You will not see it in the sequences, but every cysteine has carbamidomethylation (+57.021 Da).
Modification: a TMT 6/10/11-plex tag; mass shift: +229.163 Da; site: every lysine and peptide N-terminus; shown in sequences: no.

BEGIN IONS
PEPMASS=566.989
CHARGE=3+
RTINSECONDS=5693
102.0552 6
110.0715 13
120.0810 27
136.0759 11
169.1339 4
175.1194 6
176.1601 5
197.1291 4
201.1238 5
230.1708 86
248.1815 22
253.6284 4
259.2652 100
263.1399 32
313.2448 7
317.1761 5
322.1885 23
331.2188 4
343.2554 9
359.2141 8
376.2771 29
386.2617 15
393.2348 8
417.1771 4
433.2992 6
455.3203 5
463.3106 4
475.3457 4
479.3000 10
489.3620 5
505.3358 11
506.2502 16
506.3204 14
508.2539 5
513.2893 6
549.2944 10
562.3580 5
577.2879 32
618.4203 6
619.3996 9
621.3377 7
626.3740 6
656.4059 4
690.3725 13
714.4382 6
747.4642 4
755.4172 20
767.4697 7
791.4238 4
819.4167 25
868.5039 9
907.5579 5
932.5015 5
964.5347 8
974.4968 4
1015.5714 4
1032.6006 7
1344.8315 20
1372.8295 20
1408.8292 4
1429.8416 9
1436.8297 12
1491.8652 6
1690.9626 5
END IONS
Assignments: 263.14 is y2, 767.47 is y4, 359.21 is b1, 506.25 is b2, 577.29 is b3, 690.37 is b4, 819.42 is b5, 932.50 is b6, 1436.83 is b8, 513.29 is b3-CH4SO, 626.37 is b4-CH4SO, 755.42 is b5-CH4SO, 868.50 is b6-CH4SO, 1015.57 is b7-CH4SO, 1372.83 is b8-CH4SO, 331.22 is a1, 549.29 is a3, 791.42 is a5, 1408.83 is a8, 618.42 is internal LFK, 747.46 is internal ELFK, 102.06 is immonium E, 120.08 is immonium F, 230.17 is cleaved tag
Call: EM[Oxidation]ALELFKPF - secure
Modifications: oxidation on M2
Explained intensity: 46%
From protein: DNA-directed RNA polymerase subunit beta' (rpoC, P37871)
Protein positions: 360-369
Organism: Bacillus subtilis
Cleavage: one end was not made by the enzyme
Residues whose order the peaks leave open: F7-K8, P9-F10

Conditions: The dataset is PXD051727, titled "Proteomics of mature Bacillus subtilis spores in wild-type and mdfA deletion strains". The sample is from Bacillus subtilis PY79. Sample details: strain: PY79; material: mature spores; extract: high pH reversed-phase peptide fraction; fraction: 6. Proteins were subjected to digestion with trypsin. Instrument of acquisition: Orbitrap Fusion.